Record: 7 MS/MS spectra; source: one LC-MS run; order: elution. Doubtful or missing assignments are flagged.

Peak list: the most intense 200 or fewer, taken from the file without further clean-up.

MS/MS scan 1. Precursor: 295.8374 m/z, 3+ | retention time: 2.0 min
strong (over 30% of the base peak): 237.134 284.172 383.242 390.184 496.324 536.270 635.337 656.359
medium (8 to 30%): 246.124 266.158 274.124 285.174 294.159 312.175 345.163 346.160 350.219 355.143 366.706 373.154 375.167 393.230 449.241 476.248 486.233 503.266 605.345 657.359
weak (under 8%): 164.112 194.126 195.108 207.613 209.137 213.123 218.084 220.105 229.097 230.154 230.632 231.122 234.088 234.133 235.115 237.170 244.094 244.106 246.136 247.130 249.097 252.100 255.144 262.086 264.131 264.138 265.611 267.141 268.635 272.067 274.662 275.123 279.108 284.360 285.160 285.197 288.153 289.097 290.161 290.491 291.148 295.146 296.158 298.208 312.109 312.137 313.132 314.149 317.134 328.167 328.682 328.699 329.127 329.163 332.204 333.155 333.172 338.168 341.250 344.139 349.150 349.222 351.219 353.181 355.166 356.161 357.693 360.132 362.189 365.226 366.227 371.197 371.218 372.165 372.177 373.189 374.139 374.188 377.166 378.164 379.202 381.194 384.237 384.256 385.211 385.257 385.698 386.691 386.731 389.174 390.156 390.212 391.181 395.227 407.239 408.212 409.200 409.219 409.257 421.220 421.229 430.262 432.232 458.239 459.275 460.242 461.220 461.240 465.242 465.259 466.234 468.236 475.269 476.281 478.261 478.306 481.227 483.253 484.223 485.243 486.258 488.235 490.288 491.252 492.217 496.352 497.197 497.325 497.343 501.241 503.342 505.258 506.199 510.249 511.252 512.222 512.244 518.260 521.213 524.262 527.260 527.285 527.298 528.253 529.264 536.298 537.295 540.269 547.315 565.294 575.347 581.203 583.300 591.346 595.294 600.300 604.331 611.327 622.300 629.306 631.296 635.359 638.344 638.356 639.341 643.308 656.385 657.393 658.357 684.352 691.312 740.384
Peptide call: KTC(cam)IVHK
Match confidence: 99%
Modified residues: carbamidomethylation on C3
Precursor mass error: +0.2 ppm
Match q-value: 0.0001
From protein: Gastrokine-1 (GKN1, Q9NS71)
Residues the ladder does not order: H6-K7
Ion assignments: b2-NH3 = 213.123 | b2 = 230.154 | y2-NH3 = 267.141 | y2 = 284.172 | y2 iso1 = 285.174 | prec-NH3 3+ = 290.161 | y5 2+ = 328.682 | int. IVH = 350.219 | int. IVH iso1 = 351.219 | a3 = 362.189 | b3-H2O = 372.165 | b3-NH3 = 373.154 | int. C(cam)IV = 373.189 | y6 2+ = 379.202 | y3 = 383.242 | b3 = 390.184 | a4 = 475.269 | b4-NH3 = 486.233 | y4 = 496.324 | y4 iso1 = 497.325 | b4 = 503.266 | int. C(cam)IVH = 510.249 | int. C(cam)IVH iso1 = 511.252 | y5 = 656.359 | y5 iso1 = 657.359 | y5 iso2 = 658.357 | y6-NH3 = 740.384

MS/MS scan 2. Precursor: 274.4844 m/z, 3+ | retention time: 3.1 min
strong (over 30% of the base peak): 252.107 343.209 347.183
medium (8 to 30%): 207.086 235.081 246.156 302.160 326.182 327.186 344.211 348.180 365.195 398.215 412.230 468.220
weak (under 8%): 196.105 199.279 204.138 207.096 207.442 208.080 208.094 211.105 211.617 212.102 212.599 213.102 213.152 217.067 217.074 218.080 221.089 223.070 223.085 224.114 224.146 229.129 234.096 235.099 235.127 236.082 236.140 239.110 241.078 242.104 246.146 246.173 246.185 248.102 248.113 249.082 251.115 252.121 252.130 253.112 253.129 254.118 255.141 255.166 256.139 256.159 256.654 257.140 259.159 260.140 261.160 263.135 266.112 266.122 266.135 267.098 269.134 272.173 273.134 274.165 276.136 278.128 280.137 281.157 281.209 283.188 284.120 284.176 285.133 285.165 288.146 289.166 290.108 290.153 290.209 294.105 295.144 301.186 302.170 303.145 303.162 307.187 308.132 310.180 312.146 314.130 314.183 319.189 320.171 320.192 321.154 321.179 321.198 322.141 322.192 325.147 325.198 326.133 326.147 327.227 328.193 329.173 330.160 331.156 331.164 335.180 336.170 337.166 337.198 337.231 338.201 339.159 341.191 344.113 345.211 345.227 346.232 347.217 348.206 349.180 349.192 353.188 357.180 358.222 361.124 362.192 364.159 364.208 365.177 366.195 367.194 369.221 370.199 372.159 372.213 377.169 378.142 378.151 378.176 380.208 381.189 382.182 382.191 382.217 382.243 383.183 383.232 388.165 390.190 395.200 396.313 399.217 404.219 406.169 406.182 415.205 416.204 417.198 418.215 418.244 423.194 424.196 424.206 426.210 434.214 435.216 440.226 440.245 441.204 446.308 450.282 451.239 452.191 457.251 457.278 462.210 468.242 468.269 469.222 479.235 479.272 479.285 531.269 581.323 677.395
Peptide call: HNLNPAR
Match confidence: 80%
Ion assignments: int. NP = 212.102 | a2 = 224.114 | y4 2+ = 229.129 | b2-H2O = 234.096 | b2-NH3 = 235.081 | b2-H2O iso1 = 235.099 | b2-NH3 iso1 = 236.082 | y2 = 246.156 | b2 = 252.107 | b2 iso1 = 253.112 | b2 iso2 = 254.118 | b5-NH3 2+ = 280.137 | y3-H2O = 325.198 | y3-NH3 = 326.182 | y3-NH3 iso1 = 327.186 | y3-NH3 iso2 = 328.193 | a3 = 337.198 | a3 iso1 = 338.201 | y3 = 343.209 | y3 iso1 = 344.211 | b3-H2O = 347.183 | b3 = 365.195 | b3 iso1 = 366.195 | b3 iso2 = 367.194 | y4-NH3 = 440.226 | a4 = 451.239 | y4 = 457.251 | b4-NH3 = 462.210 | b4 = 479.235

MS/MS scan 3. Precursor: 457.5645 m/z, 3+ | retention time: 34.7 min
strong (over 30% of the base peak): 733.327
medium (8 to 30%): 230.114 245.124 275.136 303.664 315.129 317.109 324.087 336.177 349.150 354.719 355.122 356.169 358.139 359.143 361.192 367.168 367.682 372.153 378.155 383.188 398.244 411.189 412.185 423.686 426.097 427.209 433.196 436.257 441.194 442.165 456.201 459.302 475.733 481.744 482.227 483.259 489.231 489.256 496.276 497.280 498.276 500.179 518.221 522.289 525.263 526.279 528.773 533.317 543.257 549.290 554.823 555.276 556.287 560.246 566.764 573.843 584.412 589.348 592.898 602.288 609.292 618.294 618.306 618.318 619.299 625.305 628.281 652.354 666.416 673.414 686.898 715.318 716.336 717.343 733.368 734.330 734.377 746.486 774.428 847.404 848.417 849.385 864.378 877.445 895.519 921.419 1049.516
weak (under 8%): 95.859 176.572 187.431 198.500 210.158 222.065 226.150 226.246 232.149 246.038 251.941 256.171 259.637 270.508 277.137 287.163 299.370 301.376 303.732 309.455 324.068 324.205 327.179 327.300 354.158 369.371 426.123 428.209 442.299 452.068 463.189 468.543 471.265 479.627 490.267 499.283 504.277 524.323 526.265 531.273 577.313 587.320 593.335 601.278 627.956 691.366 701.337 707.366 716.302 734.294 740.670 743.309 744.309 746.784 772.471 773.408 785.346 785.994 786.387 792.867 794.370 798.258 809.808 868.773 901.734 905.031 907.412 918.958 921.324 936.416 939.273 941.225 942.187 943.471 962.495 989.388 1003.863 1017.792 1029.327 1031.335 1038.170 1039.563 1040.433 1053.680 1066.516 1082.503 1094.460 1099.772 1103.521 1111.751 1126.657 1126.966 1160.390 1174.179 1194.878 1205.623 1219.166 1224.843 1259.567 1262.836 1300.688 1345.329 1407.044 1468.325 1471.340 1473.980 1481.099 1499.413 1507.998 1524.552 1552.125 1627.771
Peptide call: GQELPLDEQWR
Match confidence: 95%
Modified residues: none
Precursor mass error: +6.6 ppm
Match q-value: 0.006
Residues the ladder does not order: G1-E3, W10-R11
Ion assignments: b3 = 315.129 | y2 = 361.192 | y5 2+ = 367.168 | b4-NH3 = 411.189 | y3 = 489.256 | b5 = 525.263 | b5 iso1 = 526.265 | y8 2+ = 528.773 | y4-NH3 = 601.278 | y4 = 618.294 | y5-H2O = 715.318 | y5-NH3 = 716.302 | y5 = 733.327 | y5 iso1 = 734.330 | y7 = 943.471

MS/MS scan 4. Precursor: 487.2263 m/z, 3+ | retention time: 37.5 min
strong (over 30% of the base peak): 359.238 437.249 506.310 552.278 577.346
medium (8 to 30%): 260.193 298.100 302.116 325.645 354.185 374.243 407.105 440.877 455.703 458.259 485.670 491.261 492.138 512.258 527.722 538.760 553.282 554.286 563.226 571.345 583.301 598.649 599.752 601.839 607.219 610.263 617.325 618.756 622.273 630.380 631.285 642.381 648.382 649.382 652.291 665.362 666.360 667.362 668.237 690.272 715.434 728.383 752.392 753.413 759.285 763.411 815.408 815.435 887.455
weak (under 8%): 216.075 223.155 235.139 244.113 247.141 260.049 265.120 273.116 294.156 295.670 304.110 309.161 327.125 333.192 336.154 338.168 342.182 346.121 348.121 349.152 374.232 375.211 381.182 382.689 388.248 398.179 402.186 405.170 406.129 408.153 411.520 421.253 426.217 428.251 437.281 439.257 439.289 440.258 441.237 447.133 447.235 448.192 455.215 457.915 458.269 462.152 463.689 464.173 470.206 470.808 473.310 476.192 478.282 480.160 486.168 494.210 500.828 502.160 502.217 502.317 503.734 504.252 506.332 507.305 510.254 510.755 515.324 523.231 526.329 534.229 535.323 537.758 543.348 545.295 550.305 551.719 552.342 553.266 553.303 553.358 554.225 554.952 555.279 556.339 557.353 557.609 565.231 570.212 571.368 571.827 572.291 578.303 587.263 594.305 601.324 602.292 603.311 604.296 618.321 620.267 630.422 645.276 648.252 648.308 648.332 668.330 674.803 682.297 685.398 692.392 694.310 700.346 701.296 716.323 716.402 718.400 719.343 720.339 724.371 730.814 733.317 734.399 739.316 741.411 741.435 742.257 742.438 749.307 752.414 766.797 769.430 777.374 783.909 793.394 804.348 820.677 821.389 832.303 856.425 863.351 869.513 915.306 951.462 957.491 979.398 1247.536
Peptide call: SLC(cam)MDTSLDVYR
Match confidence: 90%
Modified residues: carbamidomethylation on C3
Precursor mass error: +6.0 ppm
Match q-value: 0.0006
From protein: Dehydrogenase/reductase SDR family member 7 (DHRS7, Q9Y394)
Residues the ladder does not order: S1-D5, V10-R12
Ion assignments: y3 = 437.249 | y4 = 552.278 | y4 iso1 = 553.282 | b5 = 607.219 | y5-NH3 = 648.332 | y5 = 665.362 | y5 iso1 = 666.360 | y6 = 752.392

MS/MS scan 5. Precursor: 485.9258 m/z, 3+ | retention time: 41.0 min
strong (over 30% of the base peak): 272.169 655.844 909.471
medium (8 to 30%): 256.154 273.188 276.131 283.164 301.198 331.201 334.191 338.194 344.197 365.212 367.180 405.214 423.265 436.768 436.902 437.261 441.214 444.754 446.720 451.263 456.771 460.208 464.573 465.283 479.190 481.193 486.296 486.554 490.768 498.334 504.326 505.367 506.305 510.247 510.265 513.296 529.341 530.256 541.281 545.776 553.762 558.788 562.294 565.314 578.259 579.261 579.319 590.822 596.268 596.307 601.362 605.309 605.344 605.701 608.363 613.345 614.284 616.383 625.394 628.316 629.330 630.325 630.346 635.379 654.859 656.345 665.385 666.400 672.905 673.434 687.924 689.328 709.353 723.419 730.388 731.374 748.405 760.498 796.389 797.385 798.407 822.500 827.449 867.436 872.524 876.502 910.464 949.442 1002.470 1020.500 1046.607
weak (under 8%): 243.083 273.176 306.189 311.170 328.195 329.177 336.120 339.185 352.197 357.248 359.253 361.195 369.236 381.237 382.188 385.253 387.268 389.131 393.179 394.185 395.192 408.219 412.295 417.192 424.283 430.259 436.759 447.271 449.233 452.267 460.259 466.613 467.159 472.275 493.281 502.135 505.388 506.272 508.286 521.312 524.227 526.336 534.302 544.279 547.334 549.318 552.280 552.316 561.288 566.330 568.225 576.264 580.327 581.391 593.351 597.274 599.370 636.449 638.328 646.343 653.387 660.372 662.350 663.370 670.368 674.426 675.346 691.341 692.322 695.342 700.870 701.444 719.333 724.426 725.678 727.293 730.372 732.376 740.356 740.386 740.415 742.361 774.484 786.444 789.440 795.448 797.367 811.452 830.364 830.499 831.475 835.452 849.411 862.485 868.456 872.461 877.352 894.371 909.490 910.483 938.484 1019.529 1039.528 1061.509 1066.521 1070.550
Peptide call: FQLSIHTLEDPR
Match confidence: 99%
Modified residues: none
Precursor mass error: +2.6 ppm
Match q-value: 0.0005
Residues the ladder does not order: L3-S4, L8-D10, P11-R12
Ion assignments: y2 = 272.169 | b2 = 276.131 | b7-H2O 2+ = 405.214 | y11 3+ = 436.902 | y8 2+ = 490.768 | y10 2+ = 590.822 | y5 = 629.330 | y11-NH3 2+ = 646.343 | y11 2+ = 654.859 | b6-NH3 = 709.353 | y6 = 730.372 | b7 = 827.449 | y7-H2O = 849.411 | y7 = 867.436

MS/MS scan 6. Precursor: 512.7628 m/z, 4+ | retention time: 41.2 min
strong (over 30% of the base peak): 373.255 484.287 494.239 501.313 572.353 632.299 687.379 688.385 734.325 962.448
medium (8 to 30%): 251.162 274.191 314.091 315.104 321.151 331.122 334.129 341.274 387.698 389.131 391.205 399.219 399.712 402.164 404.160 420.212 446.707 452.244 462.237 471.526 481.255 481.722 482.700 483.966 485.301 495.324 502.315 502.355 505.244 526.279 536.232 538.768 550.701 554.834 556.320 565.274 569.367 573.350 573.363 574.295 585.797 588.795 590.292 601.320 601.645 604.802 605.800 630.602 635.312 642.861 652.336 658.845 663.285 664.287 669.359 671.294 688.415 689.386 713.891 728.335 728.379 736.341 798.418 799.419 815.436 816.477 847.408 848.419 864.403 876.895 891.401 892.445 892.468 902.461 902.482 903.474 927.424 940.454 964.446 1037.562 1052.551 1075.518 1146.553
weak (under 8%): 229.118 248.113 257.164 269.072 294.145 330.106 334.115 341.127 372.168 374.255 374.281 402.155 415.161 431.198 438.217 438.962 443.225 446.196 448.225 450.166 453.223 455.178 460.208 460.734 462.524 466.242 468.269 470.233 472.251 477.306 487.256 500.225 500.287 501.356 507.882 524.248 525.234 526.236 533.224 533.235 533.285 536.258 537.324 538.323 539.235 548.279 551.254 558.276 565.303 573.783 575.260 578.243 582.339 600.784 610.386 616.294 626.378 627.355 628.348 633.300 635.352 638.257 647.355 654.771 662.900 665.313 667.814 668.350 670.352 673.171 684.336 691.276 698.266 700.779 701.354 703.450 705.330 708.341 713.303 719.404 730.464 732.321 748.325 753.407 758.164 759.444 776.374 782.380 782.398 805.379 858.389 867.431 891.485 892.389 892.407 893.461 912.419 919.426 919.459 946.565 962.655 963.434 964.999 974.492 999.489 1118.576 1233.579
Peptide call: ASWTHNGHALDSQRVNVR
Match confidence: 60%
Ion assignments: y2-NH3 = 257.164 | y2 = 274.191 | b4 = 446.196 | b9 2+ = 481.722 | y8 2+ = 487.256 | y5-NH3 = 626.378 | b8 = 891.401 | b8 iso1 = 892.407 | b10 = 1075.518

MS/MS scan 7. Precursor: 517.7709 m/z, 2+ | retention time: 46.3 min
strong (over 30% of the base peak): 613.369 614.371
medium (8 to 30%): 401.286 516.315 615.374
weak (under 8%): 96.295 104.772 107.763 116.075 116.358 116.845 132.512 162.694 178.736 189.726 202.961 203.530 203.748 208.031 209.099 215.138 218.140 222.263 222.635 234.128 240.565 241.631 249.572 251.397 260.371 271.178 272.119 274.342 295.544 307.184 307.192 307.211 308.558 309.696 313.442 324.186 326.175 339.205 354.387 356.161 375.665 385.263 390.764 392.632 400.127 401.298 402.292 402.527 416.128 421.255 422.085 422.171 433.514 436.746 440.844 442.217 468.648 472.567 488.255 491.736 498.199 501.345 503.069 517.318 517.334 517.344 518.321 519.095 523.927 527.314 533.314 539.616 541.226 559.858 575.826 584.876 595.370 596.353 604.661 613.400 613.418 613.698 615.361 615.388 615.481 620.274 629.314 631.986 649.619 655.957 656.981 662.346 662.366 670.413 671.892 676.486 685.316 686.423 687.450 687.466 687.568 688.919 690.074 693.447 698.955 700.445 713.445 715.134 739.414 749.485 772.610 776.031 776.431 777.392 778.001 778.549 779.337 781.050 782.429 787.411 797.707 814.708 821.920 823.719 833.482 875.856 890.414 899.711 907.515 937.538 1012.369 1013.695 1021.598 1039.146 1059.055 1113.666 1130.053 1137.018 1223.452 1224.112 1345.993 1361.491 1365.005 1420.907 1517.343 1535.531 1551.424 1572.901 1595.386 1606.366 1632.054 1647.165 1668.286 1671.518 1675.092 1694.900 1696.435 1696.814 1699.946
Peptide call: (pyro)-QFYPDLIR
Match confidence: 90%
Modified residues: cyclisation to pyroglutamate on the N-terminus
Precursor mass error: +3.8 ppm
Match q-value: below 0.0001
Residues the ladder does not order: Q1-F2, P4-D5, L6-R8
Ion assignments: y2-NH3 = 271.178 | y5 2+ = 307.184 | y3 = 401.286 | y3 iso1 = 402.292 | b3 = 422.171 | y5 = 613.369 | y6 = 776.431

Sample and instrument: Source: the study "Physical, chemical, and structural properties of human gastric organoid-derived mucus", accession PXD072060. Species in the dataset: Homo sapiens and Sus scrofa domesticus. Enzyme used for proteolysis: trypsin. Instrument = Bruker Daltonics timsTOF series.